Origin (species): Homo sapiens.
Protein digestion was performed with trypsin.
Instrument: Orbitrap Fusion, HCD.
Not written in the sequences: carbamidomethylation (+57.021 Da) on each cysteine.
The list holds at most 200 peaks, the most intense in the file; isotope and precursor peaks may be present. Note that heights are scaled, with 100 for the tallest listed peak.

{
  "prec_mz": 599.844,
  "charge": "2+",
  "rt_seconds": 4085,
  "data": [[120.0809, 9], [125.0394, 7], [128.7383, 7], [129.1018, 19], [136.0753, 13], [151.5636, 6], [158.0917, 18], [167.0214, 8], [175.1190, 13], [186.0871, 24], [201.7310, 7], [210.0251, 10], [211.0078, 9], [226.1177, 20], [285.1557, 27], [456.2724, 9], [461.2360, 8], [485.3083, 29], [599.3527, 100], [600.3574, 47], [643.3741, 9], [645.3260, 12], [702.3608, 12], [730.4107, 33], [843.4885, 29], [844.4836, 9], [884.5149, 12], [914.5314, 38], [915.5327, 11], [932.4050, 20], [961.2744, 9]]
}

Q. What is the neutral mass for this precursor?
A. 1197.673 Da. Working: subtract the proton mass 1.00728 from the m/z, then multiply by 2.

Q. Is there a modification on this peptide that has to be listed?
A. None to report.

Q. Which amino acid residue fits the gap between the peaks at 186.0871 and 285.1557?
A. It works out to 99.0686, which fits valine (V) (residue mass 99.0684).

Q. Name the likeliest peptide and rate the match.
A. {"NAVALSASPQLK": "99%"}

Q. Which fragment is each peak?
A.
y9: 914.5314
y7: 730.4107
y4: 485.3083
y8: 843.4885
b3: 285.1557
b2: 186.0871
internal-PQ: 226.1177
y1-H2O: 129.1018
a2: 158.0917
y9 13C: 915.5327
y6: 643.3741

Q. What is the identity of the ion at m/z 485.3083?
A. The signal at m/z 485.3083 is annotated y4: the last 4 residues (PQLK), charge 1+.

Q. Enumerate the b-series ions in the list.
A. b2 and b3.